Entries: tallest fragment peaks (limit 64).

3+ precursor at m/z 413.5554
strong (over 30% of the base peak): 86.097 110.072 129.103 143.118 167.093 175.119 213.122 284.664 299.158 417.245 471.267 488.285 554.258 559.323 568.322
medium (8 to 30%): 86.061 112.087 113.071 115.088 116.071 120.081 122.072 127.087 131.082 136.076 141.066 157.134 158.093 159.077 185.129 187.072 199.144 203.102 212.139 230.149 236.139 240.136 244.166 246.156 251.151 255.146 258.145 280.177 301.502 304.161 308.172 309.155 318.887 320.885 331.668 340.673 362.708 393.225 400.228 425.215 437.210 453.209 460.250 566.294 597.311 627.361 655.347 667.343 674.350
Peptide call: H[+57.0215]LEKDAALER
ID confidence: 0.30
Next best: [+57.0215]-HLEKDAALER (0.25); HLE[+57.0215]KDAALER (0.10); HLEK[+57.0215]DAALER (0.05)
Annotation (first sequence): y1 = 175.12 | y2 = 304.16 | y3 = 417.25 | y4 = 488.29 | y5 = 559.32 | y6 = 674.35 | b2 = 308.17 | b3 = 437.21 | b5 2+ = 340.67 | y1-NH3 = 158.09 | b5-H2O 2+ = 331.67 | a1 = 167.09 | a2 = 280.18 | imm(L/I) = 86.10 | imm(H) = 110.07 | imm(R-NH3) = 112.09

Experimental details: Sample origin: Streptomyces peucetius subsp. caesius. Proteolytic enzyme: trypsin. Instrument: Q Exactive HF (fragmentation by HCD).